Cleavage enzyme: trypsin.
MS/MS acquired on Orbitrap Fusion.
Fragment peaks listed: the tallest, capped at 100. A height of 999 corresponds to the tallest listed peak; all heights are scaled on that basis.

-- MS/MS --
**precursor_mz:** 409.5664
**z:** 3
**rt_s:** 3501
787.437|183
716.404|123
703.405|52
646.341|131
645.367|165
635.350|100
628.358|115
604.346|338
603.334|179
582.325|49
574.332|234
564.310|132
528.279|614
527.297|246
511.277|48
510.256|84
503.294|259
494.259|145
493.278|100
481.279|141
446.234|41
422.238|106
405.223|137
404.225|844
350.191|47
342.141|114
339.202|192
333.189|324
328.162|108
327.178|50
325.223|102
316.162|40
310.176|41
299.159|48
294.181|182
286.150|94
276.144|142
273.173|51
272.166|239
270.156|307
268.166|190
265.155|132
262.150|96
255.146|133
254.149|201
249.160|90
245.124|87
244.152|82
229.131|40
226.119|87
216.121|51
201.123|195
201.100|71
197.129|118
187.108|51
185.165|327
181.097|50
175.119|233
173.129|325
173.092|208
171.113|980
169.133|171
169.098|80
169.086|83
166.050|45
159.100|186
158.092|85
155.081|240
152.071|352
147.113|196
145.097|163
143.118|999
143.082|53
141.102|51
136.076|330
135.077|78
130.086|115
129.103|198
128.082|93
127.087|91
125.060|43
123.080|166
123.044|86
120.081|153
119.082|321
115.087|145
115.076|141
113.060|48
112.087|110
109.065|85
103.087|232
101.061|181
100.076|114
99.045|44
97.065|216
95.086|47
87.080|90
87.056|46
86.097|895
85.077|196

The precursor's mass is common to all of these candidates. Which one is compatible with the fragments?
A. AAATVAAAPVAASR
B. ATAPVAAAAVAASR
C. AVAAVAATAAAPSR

Candidate B: ATAPVAAAAVAASR.

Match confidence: near certain
Annotation: Imm-R-NH3 = 112.087, a2 = 145.097, b2-H2O = 155.081, y1-NH3 = 158.092, b2 = 173.092, y1 = 175.119, b3-H2O = 226.119, y2-NH3 = 245.124, y2 = 262.150, APV internal = 268.166, y3-NH3 = 316.162, y3 = 333.189, APVA internal = 339.202, y8-NH3++ = 350.191, y4 = 404.225, b5-H2O = 422.238, PVAAAA internal = 481.279, b6-H2O = 493.278, y5 = 503.294, b7-H2O = 564.310, y6 = 574.332, b7 = 582.325, b8-H2O = 635.350, y7 = 645.367, y8 = 716.404, y9 = 787.437